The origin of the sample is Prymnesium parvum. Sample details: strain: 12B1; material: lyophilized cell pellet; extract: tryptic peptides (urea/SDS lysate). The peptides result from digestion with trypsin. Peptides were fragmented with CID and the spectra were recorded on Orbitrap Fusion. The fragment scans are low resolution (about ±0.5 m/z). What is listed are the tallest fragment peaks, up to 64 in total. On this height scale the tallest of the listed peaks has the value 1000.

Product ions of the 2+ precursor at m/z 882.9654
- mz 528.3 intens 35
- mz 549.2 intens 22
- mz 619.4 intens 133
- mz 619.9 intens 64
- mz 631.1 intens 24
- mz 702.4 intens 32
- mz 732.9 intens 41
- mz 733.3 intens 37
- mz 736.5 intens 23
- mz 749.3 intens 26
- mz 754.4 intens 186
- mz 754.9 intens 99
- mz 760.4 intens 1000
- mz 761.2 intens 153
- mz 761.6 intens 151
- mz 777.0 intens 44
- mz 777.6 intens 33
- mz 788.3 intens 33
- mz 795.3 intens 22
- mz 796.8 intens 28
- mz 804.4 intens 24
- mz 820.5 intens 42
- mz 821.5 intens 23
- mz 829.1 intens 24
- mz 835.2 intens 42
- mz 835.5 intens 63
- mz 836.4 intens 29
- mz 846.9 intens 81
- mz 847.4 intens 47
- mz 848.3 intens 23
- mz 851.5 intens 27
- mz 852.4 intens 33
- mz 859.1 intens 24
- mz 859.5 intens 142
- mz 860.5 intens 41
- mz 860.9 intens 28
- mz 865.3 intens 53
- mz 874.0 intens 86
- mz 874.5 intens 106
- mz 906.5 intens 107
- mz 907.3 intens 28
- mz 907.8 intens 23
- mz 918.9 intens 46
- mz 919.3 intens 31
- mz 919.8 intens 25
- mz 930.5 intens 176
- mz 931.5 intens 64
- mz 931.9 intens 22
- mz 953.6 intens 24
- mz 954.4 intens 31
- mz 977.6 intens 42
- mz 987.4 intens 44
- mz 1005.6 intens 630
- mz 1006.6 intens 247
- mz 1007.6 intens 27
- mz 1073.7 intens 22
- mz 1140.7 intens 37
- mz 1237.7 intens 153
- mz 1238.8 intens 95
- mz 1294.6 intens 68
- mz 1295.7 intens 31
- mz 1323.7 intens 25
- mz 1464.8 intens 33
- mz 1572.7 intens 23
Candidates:
1) IVEEGPPIAVPQQTMR (strong, 90%)
Modifications: none
Calculated monoisotopic mass: 1763.9240 Da
Bond coverage: 7 of 15
Protein: Acetyl-CoA carboxylase (AB1Y20_000719, A0AB34K683)
Location: 283-298
Precursor neutral mass: 1763.916 Da
Peak labels: 528.3 -> b5+, 619.4 -> y11++, 760.4 -> y6+, 761.2 -> y6+ isotope, 777.0 -> y14++, 835.5 -> b8+, 836.4 -> b8+ isotope, 859.5 -> y7+, 860.5 -> y7+ isotope, 874.0 -> prec-H2O++, 906.5 -> b9+, 907.3 -> b9+ isotope, 930.5 -> y8+, 931.5 -> y8+ isotope, 1005.6 -> b10+, 1006.6 -> b10+ isotope, 1140.7 -> y10+, 1237.7 -> y11+, 1238.8 -> y11+ isotope, 1294.6 -> y12+, 1295.7 -> y12+ isotope